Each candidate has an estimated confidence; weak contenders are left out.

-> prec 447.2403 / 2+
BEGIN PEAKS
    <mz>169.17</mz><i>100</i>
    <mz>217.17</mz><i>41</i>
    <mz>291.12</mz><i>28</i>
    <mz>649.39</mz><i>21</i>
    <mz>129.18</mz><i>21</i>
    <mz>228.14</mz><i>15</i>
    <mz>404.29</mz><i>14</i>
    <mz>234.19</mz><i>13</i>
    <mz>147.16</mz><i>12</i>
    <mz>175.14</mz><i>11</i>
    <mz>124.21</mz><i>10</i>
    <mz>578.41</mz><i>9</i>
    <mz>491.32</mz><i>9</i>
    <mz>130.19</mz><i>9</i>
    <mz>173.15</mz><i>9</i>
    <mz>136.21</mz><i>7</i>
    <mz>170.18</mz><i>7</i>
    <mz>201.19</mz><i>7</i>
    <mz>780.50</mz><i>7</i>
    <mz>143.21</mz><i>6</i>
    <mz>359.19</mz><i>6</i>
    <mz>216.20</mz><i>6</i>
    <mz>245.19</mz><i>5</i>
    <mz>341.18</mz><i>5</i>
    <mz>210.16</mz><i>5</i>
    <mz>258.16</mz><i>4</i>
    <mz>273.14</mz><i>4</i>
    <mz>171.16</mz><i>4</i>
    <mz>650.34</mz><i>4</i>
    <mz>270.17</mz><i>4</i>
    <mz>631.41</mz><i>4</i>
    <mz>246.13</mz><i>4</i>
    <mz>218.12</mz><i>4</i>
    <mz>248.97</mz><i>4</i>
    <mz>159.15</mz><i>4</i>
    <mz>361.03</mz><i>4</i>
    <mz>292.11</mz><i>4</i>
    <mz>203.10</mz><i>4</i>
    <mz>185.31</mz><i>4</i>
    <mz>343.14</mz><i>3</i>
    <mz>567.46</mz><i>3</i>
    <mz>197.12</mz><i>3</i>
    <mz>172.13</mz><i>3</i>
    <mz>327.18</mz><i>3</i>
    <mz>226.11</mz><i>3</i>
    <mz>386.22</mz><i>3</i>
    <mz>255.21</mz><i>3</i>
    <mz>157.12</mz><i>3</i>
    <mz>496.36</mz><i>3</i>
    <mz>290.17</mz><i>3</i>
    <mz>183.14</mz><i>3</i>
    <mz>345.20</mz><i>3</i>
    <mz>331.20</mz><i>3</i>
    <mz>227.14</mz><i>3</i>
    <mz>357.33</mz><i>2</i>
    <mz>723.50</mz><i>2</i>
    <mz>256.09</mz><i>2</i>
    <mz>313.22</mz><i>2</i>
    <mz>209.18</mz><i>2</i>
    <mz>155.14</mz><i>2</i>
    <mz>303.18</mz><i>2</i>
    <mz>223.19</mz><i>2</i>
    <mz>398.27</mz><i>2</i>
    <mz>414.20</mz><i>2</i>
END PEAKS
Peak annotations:
* 147.16 = y1 +K
* 234.19 = y2 +S
* 291.12 = y3 +G
* 404.29 = y4 +L
* 491.32 = y5 +S
* 578.41 = y6 +S
* 649.39 = y7 +A
* 780.50 = y8 +M
* 245.19 = b2 +LM
* 129.18 = y1-H2O
* 216.20 = y2-H2O
* 631.41 = y7-H2O
* 228.14 = b2-NH3
* 217.17 = a2
* 650.34 = y7 13C
Possible sequences:
* LMASSLGSK	99%
Modifications: none
Calculated mass: 892.4688 Da
Precursor error: -3.1 ppm
Share of listed intensity explained: 42%
Cleavages seen: 8 of 8
From protein: Cytoplasmic linker associated protein 1 (Clasp1, F1LNQ9)
Protein positions: 278-286
Species: Rattus norvegicus
Observed mass: 892.466 Da
Residues whose order the peaks leave open: none

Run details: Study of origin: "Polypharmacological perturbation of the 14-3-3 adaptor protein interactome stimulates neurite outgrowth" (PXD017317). The sample under study is from Rattus norvegicus. Experimental condition: material: cortical neuron lysate; time: 7 days in vitro; extract: GST-14-3-3 epsilon pull-down. The sample was digested using trypsin. The peptides were measured on Orbitrap Fusion. MS2 resolution: low (0.5 m/z tolerance).